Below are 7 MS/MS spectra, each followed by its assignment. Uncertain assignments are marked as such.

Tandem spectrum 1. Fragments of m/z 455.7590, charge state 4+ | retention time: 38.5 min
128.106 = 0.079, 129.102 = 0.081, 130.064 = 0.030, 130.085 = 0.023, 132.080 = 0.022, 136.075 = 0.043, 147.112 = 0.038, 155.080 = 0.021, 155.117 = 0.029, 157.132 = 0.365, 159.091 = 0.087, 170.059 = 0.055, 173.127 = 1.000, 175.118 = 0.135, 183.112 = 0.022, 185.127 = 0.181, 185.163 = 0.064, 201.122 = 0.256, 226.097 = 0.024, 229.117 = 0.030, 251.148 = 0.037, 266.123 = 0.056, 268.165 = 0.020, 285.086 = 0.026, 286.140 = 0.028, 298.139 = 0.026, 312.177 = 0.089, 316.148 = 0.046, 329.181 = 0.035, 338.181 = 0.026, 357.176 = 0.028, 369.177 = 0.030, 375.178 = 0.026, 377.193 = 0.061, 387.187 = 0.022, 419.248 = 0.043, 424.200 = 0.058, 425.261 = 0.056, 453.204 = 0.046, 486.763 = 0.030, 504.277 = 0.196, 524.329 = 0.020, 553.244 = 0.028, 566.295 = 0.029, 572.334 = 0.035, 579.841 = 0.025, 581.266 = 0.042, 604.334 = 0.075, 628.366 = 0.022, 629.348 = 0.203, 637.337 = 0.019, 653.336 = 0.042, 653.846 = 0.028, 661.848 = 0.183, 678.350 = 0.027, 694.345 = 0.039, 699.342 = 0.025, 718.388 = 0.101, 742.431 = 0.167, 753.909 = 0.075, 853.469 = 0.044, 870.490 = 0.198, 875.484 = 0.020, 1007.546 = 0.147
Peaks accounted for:
  157.13 internal LA-CO
  173.13 a2+
  175.12 y1+
  183.11 b2-H2O+
  185.13 internal LA
  201.12 b2+
  229.12 internal ID
  251.15 internal IH
  266.12 internal HQ
  298.14 internal IDS-H2O
  312.18 y2+
  316.15 internal IDS
  338.18 internal SIH
  387.19 internal AIDS
  425.26 y3+
  453.20 internal DSIH
  504.28 y8++
  604.33 y10++
  629.35 y5+
  653.34 y11-NH3++
  661.85 y11++
  718.39 y12++
  742.43 y6+
  753.91 y13++
  853.47 y7-NH3+
  870.49 y7+
  1007.55 y8+
Proposed sequence: TVLAIDSIHQLGFIHR
P(correct): 99%

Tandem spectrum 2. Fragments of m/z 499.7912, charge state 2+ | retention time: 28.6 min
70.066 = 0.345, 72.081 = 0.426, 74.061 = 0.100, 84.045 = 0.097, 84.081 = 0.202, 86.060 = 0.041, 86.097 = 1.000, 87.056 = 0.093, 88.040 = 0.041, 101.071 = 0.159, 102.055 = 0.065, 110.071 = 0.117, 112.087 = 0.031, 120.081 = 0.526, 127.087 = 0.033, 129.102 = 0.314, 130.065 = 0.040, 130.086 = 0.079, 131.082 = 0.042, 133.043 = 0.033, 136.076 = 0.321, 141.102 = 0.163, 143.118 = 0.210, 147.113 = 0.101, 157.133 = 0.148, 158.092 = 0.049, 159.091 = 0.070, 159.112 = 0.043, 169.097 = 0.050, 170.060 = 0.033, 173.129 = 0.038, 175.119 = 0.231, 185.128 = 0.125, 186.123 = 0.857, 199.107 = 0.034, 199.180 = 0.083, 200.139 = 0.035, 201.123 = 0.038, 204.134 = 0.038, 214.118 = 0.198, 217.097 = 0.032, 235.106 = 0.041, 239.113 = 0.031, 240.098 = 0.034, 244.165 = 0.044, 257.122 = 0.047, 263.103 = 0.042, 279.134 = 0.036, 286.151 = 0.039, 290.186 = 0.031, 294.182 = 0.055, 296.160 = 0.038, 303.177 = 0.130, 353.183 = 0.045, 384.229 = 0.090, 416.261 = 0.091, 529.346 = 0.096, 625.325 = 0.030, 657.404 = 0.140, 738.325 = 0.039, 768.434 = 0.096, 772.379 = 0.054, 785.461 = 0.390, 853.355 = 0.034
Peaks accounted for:
  72.08 immonium V
  84.05 immonium Q-NH3
  86.10 immonium L/I
  87.06 a1+
  101.07 immonium Q
  112.09 immonium R-NH3
  158.09 y1-NH3+
  175.12 y1+
  186.12 a2+
  214.12 b2+
  257.12 internal QQ
  286.15 y2-NH3+
  303.18 y2+
  416.26 y3+
  529.35 y4+
  657.40 y5+
  768.43 y6-NH3+
  785.46 y6+
Proposed sequence: (cam)-GVQQLIQR
P(correct): 65%

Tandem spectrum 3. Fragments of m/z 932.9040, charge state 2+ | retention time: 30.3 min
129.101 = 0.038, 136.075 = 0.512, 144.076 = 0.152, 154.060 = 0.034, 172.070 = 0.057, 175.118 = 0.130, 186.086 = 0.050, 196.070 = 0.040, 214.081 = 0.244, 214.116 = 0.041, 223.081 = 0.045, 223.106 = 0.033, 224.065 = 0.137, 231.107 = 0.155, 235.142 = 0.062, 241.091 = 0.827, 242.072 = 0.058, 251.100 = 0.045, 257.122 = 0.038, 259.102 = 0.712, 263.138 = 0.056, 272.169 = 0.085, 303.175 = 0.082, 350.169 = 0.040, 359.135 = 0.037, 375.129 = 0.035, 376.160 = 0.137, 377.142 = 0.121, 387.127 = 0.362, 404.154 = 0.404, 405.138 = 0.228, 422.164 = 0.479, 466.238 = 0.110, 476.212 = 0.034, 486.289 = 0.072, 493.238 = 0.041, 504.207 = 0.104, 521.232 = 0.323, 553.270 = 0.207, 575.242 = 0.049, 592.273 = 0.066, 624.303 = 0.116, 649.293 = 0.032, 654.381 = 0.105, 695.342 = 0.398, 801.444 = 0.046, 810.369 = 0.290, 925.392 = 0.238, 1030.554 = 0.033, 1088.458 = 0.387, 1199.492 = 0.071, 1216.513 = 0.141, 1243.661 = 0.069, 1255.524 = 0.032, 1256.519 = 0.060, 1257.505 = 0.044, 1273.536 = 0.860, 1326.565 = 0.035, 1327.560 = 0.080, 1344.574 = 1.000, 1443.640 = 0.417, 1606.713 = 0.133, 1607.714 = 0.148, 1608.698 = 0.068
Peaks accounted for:
  136.08 immonium Y
  144.08 a1+
  172.07 b1+
  175.12 y1+
  186.09 internal GQ
  223.11 internal SY-CO
  231.11 a2+
  235.14 internal YV-CO
  241.09 b2-H2O+
  251.10 internal SY
  257.12 internal AGQ
  259.10 b2+
  263.14 internal YV
  303.18 y2+
  350.17 internal SYV
  404.15 b3-H2O+
  405.14 b3-NH3+
  422.16 b3+
  466.24 y3+
  493.24 a4+
  504.21 b4-NH3+
  521.23 b4+
  553.27 y4+
  575.24 b5-NH3+
  592.27 b5+
  624.30 y5+
  649.29 b6+
  695.34 y6+
  810.37 y7+
  925.39 y8+
  1088.46 y9+
  1199.49 y10-NH3+
  1216.51 y10+
  1255.52 y11-H2O+
  1256.52 y11-NH3+
  1273.54 y11+
  1326.57 y12-H2O+
  1344.57 y12+
  1443.64 y13+
  1606.71 y14+
  1607.71 y14+ isotope
Proposed sequence: (cam)-NSYVAGQYDDAASYQR
P(correct): 80%

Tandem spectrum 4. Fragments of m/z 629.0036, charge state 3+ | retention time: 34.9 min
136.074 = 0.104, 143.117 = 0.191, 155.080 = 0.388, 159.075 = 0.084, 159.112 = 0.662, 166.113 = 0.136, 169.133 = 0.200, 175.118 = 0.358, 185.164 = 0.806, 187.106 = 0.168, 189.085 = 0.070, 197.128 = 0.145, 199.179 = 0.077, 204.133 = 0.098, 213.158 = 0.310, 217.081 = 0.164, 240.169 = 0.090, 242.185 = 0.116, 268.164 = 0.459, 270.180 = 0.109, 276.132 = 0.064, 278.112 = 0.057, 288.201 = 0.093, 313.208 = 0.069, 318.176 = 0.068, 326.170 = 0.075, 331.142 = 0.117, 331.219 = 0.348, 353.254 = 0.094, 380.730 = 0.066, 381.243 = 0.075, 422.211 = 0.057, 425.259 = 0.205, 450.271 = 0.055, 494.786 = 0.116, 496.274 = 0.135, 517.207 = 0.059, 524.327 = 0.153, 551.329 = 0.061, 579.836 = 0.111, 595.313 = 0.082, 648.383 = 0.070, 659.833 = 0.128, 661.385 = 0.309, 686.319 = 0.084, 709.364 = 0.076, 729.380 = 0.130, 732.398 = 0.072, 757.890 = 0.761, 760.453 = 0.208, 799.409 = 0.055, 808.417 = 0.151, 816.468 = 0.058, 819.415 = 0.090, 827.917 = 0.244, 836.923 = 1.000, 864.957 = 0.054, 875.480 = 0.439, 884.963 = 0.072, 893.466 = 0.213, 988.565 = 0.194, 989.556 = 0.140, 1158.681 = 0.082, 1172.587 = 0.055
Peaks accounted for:
  159.08 internal GT
  166.11 y2++
  169.13 internal PV-CO
  175.12 y1+
  185.16 a2+
  197.13 internal PV
  213.16 b2+
  242.19 a3+
  270.18 b3+
  313.21 y2-H2O+
  326.17 internal PVE
  331.22 y2+
  450.27 b5-H2O+
  595.31 y9++
  659.83 y10++
  709.36 y11++
  757.89 y12++
  799.41 y13-H2O++
  808.42 y13++
  827.92 y14-H2O++
  836.92 y14++
  893.47 y15++
  1172.59 y9-NH3+
Proposed sequence: VLGTPVETIE(cam)LTEDRR
P(correct): 25%
Alternative assignments: VLGTPVETIELTE(cam)DRR (25%); VLGTPVETIELTED(cam)RR (20%)
These differ only in where the modification sits.

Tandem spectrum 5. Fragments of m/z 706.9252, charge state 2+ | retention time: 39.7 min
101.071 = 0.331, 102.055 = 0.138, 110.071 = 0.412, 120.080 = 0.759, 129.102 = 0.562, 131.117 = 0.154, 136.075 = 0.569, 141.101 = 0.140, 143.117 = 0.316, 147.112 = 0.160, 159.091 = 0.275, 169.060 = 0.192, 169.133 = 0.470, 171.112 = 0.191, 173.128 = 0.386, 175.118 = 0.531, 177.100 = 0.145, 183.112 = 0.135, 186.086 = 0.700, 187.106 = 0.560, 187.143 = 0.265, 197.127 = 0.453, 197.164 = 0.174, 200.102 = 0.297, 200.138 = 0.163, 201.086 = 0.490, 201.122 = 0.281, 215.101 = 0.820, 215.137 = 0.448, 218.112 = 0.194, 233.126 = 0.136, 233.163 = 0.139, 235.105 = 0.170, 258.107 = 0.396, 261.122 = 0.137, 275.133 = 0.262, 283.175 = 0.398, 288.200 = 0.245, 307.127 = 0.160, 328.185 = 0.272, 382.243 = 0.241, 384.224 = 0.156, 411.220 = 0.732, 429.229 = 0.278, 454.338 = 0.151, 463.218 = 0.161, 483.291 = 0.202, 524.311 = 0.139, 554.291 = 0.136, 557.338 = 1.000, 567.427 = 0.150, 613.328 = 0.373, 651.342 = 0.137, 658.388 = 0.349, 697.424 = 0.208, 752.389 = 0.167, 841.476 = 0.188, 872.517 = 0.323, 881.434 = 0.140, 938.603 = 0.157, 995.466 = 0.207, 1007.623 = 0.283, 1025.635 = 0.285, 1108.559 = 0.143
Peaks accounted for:
  101.07 immonium Q
  200.10 y2-H2O+
  201.09 y2-NH3+
  218.11 y2+
  258.11 y3-NH3+
  275.13 y3+
  454.34 b4+
  567.43 b5+
  938.60 b10+
  1007.62 b11-H2O+
  1025.64 b11+
Proposed sequence: KVLILGSGGLSIGQA
P(correct): 90%

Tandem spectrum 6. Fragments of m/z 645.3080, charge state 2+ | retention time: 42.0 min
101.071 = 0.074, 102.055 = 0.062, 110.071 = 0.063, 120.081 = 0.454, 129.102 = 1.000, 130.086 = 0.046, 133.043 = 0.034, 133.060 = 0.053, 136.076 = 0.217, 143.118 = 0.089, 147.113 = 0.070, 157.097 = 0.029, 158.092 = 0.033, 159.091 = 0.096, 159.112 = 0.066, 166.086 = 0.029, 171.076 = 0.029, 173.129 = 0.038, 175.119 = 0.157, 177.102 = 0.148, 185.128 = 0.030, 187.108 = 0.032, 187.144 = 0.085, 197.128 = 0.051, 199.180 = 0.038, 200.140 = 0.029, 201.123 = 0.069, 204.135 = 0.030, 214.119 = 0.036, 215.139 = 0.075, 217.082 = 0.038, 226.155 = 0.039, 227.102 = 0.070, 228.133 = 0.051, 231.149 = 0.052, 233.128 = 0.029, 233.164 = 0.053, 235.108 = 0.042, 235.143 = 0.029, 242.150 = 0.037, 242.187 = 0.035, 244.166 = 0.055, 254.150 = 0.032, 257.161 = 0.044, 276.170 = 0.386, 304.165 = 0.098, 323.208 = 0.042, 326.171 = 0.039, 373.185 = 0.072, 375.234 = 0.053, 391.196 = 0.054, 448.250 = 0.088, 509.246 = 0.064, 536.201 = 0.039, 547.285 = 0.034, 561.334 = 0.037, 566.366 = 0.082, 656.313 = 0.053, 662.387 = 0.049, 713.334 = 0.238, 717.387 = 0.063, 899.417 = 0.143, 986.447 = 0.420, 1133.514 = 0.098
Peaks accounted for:
  120.08 immonium F
  129.10 a1+
  136.08 immonium Y
  157.10 b1+
  158.09 y1-NH3+
  159.09 immonium W
  175.12 y1+
  235.11 internal FS
  276.17 a2+
  304.17 b2+
  373.19 b3-H2O+
  391.20 b3+
  509.25 y5+
  656.31 y6+
  713.33 y7+
  899.42 y8+
  986.45 y9+
  1133.51 y10+
Proposed sequence: (cam)-VFSWGFGGYGR
P(correct): 85%

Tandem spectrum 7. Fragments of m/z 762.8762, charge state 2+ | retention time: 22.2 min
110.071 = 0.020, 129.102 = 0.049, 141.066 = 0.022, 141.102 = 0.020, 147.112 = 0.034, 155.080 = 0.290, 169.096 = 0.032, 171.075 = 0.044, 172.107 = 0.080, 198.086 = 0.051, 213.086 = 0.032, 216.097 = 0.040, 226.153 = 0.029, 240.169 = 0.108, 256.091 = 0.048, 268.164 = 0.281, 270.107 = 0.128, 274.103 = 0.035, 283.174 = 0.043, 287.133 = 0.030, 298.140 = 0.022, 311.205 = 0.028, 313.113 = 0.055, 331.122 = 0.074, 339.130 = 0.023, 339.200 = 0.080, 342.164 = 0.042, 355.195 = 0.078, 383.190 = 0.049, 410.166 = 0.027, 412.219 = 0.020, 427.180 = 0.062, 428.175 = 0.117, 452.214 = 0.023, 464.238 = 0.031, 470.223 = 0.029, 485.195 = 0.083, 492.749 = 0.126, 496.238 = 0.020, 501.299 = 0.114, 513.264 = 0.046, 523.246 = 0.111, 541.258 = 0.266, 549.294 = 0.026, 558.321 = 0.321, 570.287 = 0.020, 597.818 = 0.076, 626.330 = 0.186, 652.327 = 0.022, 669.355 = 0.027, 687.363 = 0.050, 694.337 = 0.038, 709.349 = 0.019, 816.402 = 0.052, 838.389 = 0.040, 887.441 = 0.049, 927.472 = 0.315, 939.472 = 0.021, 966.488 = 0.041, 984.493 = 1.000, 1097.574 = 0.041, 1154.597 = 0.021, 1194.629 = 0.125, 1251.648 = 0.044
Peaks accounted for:
  129.10 y1-H2O+
  141.07 b2-H2O+
  141.10 internal PA-CO
  147.11 y1+
  155.08 internal PG
  169.10 internal PA
  213.09 internal DP
  226.15 internal PK
  256.09 b3-H2O+
  268.16 internal PGL
  270.11 internal DPG
  274.10 b3+
  298.14 internal PAE
  339.20 internal GLPA
  355.20 internal EPK
  383.19 internal DPGL
  410.17 b5-H2O+
  412.22 internal PKE(cam)
  427.18 internal PAEE
  428.18 b5+
  492.75 y8++
  513.26 a6+
  523.25 b6-H2O+
  541.26 b6+
  549.29 y9++
  558.32 y4+
  626.33 y11++
  652.33 internal PAEEPK
  669.36 y5-H2O+
  687.36 y5+
  709.35 b8+
  816.40 y6+
  838.39 b9+
  887.44 y7+
  966.49 y8-H2O+
  984.49 y8+
  1097.57 y9+
  1154.60 y10+
  1251.65 y11+
Proposed sequence: ASDPGLPAEEPKE(cam)K
P(correct): 30%
Alternative assignments: ASDPGLPAEEPK(cam)EK (30%); ASDPGLPAEE(cam)PKEK (10%)
These differ only in where the modification sits.

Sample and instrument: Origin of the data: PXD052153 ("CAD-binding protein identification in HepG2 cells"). The sample was sourced from Homo sapiens. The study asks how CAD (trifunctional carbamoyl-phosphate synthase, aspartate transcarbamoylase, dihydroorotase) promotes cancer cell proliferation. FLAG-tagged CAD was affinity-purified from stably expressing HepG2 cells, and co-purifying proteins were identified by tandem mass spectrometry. Sample conditions: strain: HepG2; material: cell lysate; genotype: stable expression of FLAG-tagged CAD; treatment: pull-down with bait FLAG-CAD; extract: anti-FLAG M2 affinity purification, on-bead tryptic digest. Protease for the digest: trypsin. The mass spectrometer used was Q Exactive, with HCD as the fragmentation method.